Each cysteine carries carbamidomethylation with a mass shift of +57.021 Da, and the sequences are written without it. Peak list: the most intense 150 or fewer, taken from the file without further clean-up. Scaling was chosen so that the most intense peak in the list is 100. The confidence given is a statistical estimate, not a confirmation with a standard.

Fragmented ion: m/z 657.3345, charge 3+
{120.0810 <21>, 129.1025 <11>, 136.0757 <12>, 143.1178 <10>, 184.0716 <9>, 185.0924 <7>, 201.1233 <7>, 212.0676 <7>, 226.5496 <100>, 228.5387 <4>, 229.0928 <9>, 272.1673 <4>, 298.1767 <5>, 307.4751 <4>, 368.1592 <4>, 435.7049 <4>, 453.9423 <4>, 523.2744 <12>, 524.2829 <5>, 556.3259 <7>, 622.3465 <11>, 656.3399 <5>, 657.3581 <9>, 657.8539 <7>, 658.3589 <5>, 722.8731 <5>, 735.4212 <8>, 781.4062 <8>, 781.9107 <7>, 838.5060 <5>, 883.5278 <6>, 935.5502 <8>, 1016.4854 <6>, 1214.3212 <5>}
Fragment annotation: 120.0810: imm F, 523.2744: y(4), 622.3465: y(5), 229.0928: b(2), 735.4212: y(6), 935.5502: y(8), 212.0676: b(2)-NH3, 722.8731: y(13)++, 524.2829: y(4) M+1, 298.1767: PSL internal, 272.1673: y(2)
Possible identities:
  NNPSLMSGSFSLLVHNPR (very likely)
Modifications: none
Elemental formula: C85H136N26O26S
Mass error: -1.2 ppm
Cleavages seen: 7 of 17

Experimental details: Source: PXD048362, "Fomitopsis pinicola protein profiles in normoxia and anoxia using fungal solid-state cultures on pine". The analysed material came from Fomitopsis pinicola. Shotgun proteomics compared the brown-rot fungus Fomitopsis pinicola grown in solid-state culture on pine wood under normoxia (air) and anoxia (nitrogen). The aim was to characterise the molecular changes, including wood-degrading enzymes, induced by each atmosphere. Proteolysis: trypsin. MS instrument: Orbitrap Exploris 480.